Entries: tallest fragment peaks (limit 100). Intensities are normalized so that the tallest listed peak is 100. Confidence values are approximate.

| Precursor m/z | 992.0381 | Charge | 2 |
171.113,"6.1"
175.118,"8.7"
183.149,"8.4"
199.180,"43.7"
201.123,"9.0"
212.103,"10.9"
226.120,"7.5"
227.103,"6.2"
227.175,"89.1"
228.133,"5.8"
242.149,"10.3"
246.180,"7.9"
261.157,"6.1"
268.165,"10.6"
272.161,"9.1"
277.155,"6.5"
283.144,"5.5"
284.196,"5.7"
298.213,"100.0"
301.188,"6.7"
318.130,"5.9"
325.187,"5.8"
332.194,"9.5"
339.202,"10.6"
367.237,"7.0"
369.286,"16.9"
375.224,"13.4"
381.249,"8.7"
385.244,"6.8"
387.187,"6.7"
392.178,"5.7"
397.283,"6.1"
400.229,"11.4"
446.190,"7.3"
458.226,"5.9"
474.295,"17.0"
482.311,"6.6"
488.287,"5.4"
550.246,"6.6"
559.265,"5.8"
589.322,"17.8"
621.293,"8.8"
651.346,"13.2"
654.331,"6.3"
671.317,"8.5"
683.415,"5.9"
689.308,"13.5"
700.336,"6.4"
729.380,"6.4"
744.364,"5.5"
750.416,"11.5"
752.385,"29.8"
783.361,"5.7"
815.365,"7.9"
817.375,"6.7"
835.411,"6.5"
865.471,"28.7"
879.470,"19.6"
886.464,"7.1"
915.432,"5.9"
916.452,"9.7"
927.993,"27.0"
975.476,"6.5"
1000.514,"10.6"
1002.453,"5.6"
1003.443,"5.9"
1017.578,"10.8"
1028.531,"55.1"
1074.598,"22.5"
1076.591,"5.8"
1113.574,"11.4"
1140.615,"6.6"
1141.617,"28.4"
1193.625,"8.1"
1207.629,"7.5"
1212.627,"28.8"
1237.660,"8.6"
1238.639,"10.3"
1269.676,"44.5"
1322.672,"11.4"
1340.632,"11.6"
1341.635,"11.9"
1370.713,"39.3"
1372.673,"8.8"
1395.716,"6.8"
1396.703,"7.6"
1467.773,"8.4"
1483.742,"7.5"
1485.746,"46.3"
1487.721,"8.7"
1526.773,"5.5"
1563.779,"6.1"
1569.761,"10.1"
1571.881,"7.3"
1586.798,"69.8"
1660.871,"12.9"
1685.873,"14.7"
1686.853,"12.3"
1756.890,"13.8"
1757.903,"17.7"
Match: LLAVTDTGALYLYDVEVK - 99%
Modified residues: none | Formula: C92H147N19O29 | Precursor mass error: +0.2 ppm | Intensity explained: 55% | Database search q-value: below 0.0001 | Protein: tRNA (34-2'-O)-methyltransferase regulator WDR6 (WDR6, Q9NNW5) | Taxon: Homo sapiens | Precursor neutral mass: 1982.062 Da | Residues the ladder does not order: G8-A9, V17-K18
Peak labels:
mz,ion
246.180,y2+
375.224,y3+
474.295,y4+
589.322,y5+
752.385,y6+
865.471,y7+
1028.531,y8+
1141.617,y9+
1269.676,y11+
1370.713,y12+
1485.746,y13+
1586.798,y14+
1685.873,y15+
1756.890,y16+
227.175,b2+
298.213,b3+
397.283,b4+
1569.761,y14-NH3+
199.180,a2+
369.286,a4+
171.113,int. AV
201.123,int. VT
242.149,int. GAL
272.161,int. AVT
277.155,int. LY
284.196,int. LAV
318.130,int. TDT
385.244,int. LAVT
387.187,int. AVTD
1757.903,y16+ isotope

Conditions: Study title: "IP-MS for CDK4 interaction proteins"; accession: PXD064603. Source organism: Homo sapiens. Proteolytic enzyme: trypsin. How were the spectra acquired? On Orbitrap Fusion Lumos, using HCD.